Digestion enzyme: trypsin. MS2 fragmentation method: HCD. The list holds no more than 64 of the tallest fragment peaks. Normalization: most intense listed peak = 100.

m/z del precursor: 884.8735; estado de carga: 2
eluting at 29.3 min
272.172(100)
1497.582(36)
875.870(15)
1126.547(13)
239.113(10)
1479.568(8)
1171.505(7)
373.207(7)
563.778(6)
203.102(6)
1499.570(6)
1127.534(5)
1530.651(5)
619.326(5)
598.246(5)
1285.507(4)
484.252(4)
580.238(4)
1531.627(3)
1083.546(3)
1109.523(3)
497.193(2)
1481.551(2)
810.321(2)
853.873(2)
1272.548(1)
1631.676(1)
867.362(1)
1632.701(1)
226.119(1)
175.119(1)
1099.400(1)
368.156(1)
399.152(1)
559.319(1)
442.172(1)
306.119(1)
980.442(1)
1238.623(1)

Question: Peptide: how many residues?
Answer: The peptide has 15 residues.

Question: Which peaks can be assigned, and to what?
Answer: 272.172 -> y2, 1497.582 -> b13, 875.870 -> precursor-H2O²⁺, 239.113 -> b2, 1479.568 -> b13-H2O, 1171.505 -> y10, 1530.651 -> y13, 598.246 -> b5, 1285.507 -> b11, 484.252 -> y4, 580.238 -> b5-H2O, 497.193 -> b4, 810.321 -> b7, 1272.548 -> y11, 1631.676 -> y14, 175.119 -> y1, 1099.400 -> b9, 368.156 -> b3

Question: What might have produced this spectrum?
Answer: {"HTEETPDC[Carbamidomethyl]ESVPDPR": 0.99}